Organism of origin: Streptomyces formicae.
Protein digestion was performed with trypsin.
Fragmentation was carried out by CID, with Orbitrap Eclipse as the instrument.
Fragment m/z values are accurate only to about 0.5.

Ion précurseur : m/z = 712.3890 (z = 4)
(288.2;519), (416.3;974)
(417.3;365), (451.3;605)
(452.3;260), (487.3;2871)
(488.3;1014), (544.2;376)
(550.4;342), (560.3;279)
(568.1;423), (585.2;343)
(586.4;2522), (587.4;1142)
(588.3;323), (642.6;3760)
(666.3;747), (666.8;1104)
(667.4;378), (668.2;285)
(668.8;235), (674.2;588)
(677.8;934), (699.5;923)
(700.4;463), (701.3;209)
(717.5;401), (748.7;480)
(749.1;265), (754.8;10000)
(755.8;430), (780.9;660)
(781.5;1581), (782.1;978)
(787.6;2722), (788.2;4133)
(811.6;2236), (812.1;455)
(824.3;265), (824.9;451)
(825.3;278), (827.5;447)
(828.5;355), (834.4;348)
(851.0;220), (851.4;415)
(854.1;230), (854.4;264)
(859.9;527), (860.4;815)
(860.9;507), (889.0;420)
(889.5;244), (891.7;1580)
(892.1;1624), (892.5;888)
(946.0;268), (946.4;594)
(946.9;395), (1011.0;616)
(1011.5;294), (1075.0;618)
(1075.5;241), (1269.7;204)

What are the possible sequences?
(+304.21)-GLAITGTHLYTQSAGDEQLVAQLR [99%]

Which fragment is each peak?
y2 +LR at 288.2, y3 +Q at 416.3, y4 +A at 487.3, y5 +V at 586.4, y6 +L at 699.5, y7 +Q at 827.5, y18^3+ at 677.8, b10^2+ at 666.8, b12^2+ +TQ at 780.9, b14^2+ +SA at 860.4, b16^2+ +GD at 946.0, y3 isotope at 417.3, y4 isotope at 488.3, y5 isotope at 587.4, y6 isotope at 700.4

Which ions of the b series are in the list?
b10, b12, b14 and b16.

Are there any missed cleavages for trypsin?
No missed sites.

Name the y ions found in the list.
y2, y3, y4, y5, y6, y7 and y18.